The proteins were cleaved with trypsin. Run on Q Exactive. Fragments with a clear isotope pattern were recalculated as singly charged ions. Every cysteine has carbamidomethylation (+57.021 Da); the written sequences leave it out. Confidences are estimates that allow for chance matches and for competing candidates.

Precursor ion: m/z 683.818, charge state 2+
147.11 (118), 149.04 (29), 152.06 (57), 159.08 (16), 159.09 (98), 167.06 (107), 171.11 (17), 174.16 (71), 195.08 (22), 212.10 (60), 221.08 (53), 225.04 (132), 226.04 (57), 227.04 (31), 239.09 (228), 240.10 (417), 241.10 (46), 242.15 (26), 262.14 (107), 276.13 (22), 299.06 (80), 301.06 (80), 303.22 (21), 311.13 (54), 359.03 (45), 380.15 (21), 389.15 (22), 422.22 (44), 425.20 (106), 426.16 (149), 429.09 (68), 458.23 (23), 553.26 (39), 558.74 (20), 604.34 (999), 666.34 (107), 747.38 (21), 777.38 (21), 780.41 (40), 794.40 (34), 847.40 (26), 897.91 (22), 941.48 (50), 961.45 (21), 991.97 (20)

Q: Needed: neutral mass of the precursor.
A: Neutral mass = 2 × (m/z − 1.00728) = 1365.621 Da.

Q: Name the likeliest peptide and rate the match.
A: [Gln->pyro-Glu]-QQADFQLQYDK (prob. 0.99)

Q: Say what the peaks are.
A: 147.11 = y1 | 212.10 = a2 | 240.10 = b2 | 262.14 = y2 | 311.13 = b3 | 425.20 = y3 | 426.16 = b4 | 553.26 = y4 | 666.34 = y5 | 777.38 = y6-NH3 | 794.40 = y6 | 941.48 = y7